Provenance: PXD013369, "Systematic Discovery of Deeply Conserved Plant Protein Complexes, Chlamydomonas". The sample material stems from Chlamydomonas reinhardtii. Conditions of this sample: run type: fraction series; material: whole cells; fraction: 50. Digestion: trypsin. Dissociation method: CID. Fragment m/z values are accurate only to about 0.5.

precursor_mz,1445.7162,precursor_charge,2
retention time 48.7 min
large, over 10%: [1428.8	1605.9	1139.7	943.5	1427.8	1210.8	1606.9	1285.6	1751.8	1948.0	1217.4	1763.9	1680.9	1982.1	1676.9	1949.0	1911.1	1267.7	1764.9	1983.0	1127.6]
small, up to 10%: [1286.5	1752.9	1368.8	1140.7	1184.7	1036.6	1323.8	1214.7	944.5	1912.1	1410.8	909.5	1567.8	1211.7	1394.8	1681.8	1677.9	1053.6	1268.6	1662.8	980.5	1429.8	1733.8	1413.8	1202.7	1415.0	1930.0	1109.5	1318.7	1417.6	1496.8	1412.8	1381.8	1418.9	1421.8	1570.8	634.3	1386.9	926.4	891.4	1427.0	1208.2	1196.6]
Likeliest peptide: GPTSDGHTGVAFSAPGGAIAPVPQWTQQR [90%]
Modifications: none
Theoretical neutral mass: 2889.4158 Da
Explained intensity: 74%
Source protein: tripeptidyl-peptidase II (CHLRE_16g675350v5, A0A2K3CVF8)
Location: 509-537
Precursor neutral mass: 2889.418 Da
Peak identities: 634.3 = b7-18; 891.4 = b10-18; 909.5 = b10; 926.4 = y7-17; 943.5 = y7; 944.5 = y7 13C; 980.5 = b11; 1109.5 = b12-18; 1127.6 = b12; 1139.7 = y9; 1140.7 = y9 13C; 1196.6 = b13-18; 1208.2 = y24-18^2+; 1210.8 = y10; 1211.7 = y10 13C; 1214.7 = b13; 1217.4 = y24^2+; 1267.7 = b14-18; 1268.6 = b14-18 13C; 1285.6 = b14; 1286.5 = b14 13C; 1323.8 = y11; 1368.8 = y27^2+; 1394.8 = y12; 1421.8 = b16-18; 1496.8 = b17; 1567.8 = b18; 1605.9 = y15; 1606.9 = y15 13C; 1662.8 = b19-18; 1676.9 = y16; 1677.9 = y16 13C; 1680.9 = b19; 1681.8 = b19 13C; 1733.8 = b20-18; 1751.8 = b20; 1752.9 = b20 13C; 1763.9 = y17; 1764.9 = y17 13C; 1911.1 = y18; 1912.1 = y18 13C; 1930.0 = b22-18; 1948.0 = b22; 1949.0 = b22 13C; 1982.1 = y19; 1983.0 = y19 13C